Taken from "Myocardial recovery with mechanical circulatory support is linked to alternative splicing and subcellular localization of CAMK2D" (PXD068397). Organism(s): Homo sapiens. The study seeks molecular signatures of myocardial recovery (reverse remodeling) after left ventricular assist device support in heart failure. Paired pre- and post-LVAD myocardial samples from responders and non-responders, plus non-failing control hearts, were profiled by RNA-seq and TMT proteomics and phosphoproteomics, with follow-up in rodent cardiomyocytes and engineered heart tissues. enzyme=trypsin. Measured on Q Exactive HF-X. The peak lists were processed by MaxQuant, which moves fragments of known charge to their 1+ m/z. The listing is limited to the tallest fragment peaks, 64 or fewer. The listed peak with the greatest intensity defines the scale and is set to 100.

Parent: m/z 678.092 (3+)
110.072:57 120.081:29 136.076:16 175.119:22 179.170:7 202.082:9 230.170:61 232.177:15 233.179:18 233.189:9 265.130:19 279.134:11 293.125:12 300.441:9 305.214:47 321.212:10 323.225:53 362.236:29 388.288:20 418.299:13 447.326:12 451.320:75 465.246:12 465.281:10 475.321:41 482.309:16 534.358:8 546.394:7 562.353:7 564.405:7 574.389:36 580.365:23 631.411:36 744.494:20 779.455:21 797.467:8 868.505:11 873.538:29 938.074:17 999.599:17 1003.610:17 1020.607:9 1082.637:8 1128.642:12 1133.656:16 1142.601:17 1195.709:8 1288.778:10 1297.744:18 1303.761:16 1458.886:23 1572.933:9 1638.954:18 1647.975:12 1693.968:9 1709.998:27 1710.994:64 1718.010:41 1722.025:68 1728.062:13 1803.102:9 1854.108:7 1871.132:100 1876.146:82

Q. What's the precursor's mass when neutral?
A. 2031.254 Da [(m/z − 1.00728) × 3].

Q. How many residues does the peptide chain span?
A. 10 residues.

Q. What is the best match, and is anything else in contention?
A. (+304.21)-GLVGIEFK(+304.21)EK(+304.21) (very strong)

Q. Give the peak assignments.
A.
- 451.320: y1+ +K(+304.21)
- 580.365: y2+ +E
- 1288.778: y5+ +EFK(+304.21)
- 1458.886: y7+ +GI
- 362.236: b1+ +(+304.21)-G
- 475.321: b2+ +L
- 574.389: b3+ +V
- 631.411: b4+ +G
- 744.494: b5+ +I
- 873.538: b6+ +E
- 1020.607: b7+ +F
- 562.353: y2-H2O+
- 447.326: a2+
- 546.394: a3+
- 120.081: imm. F
- 305.214: tag ion

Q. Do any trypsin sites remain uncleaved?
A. The chain stayed uncut after K8, which makes 1.

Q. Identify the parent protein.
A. Desmoplakin (DSP, P15924), residues 2319 to 2328.

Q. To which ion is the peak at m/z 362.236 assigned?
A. m/z 362.236: b1+, the first residue (G), charge 1+.